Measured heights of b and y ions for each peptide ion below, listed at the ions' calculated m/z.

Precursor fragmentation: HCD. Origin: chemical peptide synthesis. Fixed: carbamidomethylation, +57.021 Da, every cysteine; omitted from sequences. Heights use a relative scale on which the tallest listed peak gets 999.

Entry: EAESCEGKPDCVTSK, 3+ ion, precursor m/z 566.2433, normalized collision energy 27
147.113,25 "y1"
201.087,76 "b2"
234.145,27 "y2"
335.193,37 "y3"
403.689,250 "y7²⁺"
434.261,25 "y4"
467.737,68 "y8²⁺"
496.247,352 "y9²⁺"
560.769,397 "y10²⁺"
594.292,68 "y5"
640.784,577 "y11²⁺"
684.300,999 "y12²⁺"
709.319,45 "y6"
748.821,426 "y13²⁺"
784.340,84 "y14²⁺"
806.371,400 "y7"
991.488,34 "y9"

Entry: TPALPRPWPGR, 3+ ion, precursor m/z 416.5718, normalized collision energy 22
165.100,1 "y3²⁺"
175.119,6 "y1"
199.108,106 "b2"
270.145,57 "b3"
306.666,4 "y5²⁺"
318.695,9 "b6²⁺"
329.193,13 "y3"
383.229,999 "b4"
384.717,5 "y6²⁺"
433.243,421 "y7²⁺"
460.261,4 "b8²⁺"
489.785,195 "y8²⁺"
515.273,1 "y4"
525.304,892 "y9²⁺"
537.298,2 "b10²⁺"
573.830,338 "y10²⁺"
612.325,14 "y5"
636.383,1 "b6"

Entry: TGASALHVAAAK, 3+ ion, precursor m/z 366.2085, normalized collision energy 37
147.113,753 "y1"
159.076,999 "b2"
218.150,556 "y2"
230.114,88 "b3"
289.187,312 "y3"
298.679,348 "y6²⁺"
319.666,10 "b7²⁺"
355.221,72 "y7²⁺"
360.224,707 "y4"
388.183,24 "b5"
390.740,31 "y8²⁺"
434.256,50 "y9²⁺"
459.293,448 "y5"
501.267,15 "b6"
596.352,323 "y6"
638.326,11 "b7"
709.436,87 "y7"
780.473,42 "y8"
867.505,33 "y9"

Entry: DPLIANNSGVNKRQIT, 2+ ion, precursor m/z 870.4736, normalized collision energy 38
120.066,7 "y1"
213.087,487 "b2"
233.150,3 "y2"
326.171,999 "b3"
361.208,4 "y3"
439.255,142 "b4"
458.272,6 "y8²⁺"
501.788,13 "y9²⁺"
510.292,80 "b5"
517.309,87 "y4"
558.810,10 "y10²⁺"
615.831,23 "y11²⁺"
624.335,19 "b6"
645.404,54 "y5"
651.350,40 "y12²⁺"
690.373,6 "b13²⁺"
707.892,27 "y13²⁺"
738.378,7 "b7"
754.402,5 "b14²⁺"
759.447,86 "y6"
764.434,6 "y14²⁺"
812.960,22 "y15²⁺"
858.516,23 "y7"
915.537,114 "y8"
981.500,12 "b10"
1002.569,138 "y9"
1116.612,109 "y10"
1230.655,192 "y11"
1301.692,367 "y12"
1414.776,57 "y13"
1527.860,6 "y14"

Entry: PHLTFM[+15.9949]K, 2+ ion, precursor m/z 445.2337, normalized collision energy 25
147.113,183 "y1"
235.119,927 "b2"
294.148,80 "y2"
348.203,68 "b3"
396.707,999 "y6²⁺"
441.217,101 "y3"
449.251,24 "b4"
542.264,214 "y4"
596.319,81 "b5"
655.348,673 "y5"
743.354,63 "b6"
792.407,169 "y6"

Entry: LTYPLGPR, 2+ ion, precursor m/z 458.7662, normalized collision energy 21
175.119,13 "y1"
215.139,411 "b2"
270.169,163 "y5²⁺"
272.172,9 "y2"
329.193,60 "y3"
351.700,749 "y6²⁺"
378.202,35 "b3"
402.224,24 "y7²⁺"
442.277,62 "y4"
475.255,8 "b4"
539.330,999 "y5"
588.339,10 "b5"
702.393,635 "y6"
803.441,187 "y7"

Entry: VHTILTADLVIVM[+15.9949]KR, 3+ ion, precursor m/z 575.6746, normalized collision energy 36
175.119,258 "y1"
237.135,802 "b2"
275.163,83 "y4²⁺"
303.214,100 "y2"
331.705,178 "y5²⁺"
338.182,289 "b3"
381.239,70 "y6²⁺"
426.235,30 "b8²⁺"
437.781,37 "y7²⁺"
450.249,232 "y3"
451.266,189 "b4"
530.813,22 "y9²⁺"
549.318,579 "y4"
564.350,195 "b5"
637.879,39 "y11²⁺"
662.402,999 "y5"
665.398,100 "b6"
736.435,35 "b7"
761.470,400 "y6"
851.462,555 "b8"
874.554,82 "y7"
964.546,195 "b9"
989.581,142 "y8"
1060.618,104 "y9"
1161.666,112 "y10"
1274.750,29 "y11"
1275.767,26 "b12"

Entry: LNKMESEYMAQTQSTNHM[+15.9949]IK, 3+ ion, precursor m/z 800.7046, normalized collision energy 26
147.113,108 "y1"
228.134,297 "b2"
356.229,190 "b3"
487.270,178 "b4"
498.229,65 "b8²⁺"
538.264,123 "y9²⁺"
602.293,110 "y10²⁺"
616.312,83 "b5"
637.812,95 "y11²⁺"
703.332,111 "y12²⁺"
703.344,111 "b6"
784.863,115 "y13²⁺"
832.387,77 "b7"
846.414,336 "y7"
849.385,70 "y14²⁺"
892.901,384 "y15²⁺"
957.422,697 "y16²⁺"
974.472,225 "y8"
1022.942,999 "y17²⁺"
1075.520,261 "y9"
1086.990,228 "y18²⁺"
1127.500,95 "b19²⁺"
1197.528,96 "b10"

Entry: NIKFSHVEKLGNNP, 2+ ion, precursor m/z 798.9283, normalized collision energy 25
228.134,67 "b2"
230.114,52 "y2"
401.178,64 "y4"
503.298,111 "b4"
514.262,63 "y5"
590.330,71 "b5"
684.375,84 "b12²⁺"
685.365,161 "y12²⁺"
727.389,70 "b6"
741.397,739 "b13²⁺"
741.907,999 "y13²⁺"
771.400,119 "y7"
826.457,102 "b7"
955.500,87 "b8"
1007.527,85 "y9"
1094.559,80 "y10"
1241.627,127 "y11"

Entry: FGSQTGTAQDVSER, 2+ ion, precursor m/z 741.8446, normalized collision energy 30
175.119,214 "y1"
205.097,216 "b2"
292.129,76 "b3"
304.162,102 "y2"
391.194,276 "y3"
420.188,96 "b4"
490.262,204 "y4"
521.235,106 "b5"
532.254,111 "y10²⁺"
596.284,48 "y11²⁺"
605.289,213 "y5"
733.348,484 "y6"
804.385,388 "y7"
905.432,337 "y8"
962.454,999 "y9"
1063.501,914 "y10"
1191.560,60 "y11"

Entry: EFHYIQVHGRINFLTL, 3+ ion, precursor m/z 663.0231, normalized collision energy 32
132.102,449 "y1"
233.150,999 "y2"
277.118,36 "b2"
414.177,618 "b3"
527.759,29 "b8²⁺"
535.809,37 "y9²⁺"
577.241,321 "b4"
634.320,116 "b10²⁺"
690.325,202 "b5"
690.862,85 "b11²⁺"
747.884,959 "b12²⁺"
787.446,85 "y13²⁺"
818.383,230 "b6"
821.418,939 "b13²⁺"
855.976,137 "y14²⁺"
877.960,289 "b14²⁺"
917.452,142 "b7"
928.484,79 "b15²⁺"
933.552,255 "y8"
1070.611,143 "y9"
1169.679,28 "y10"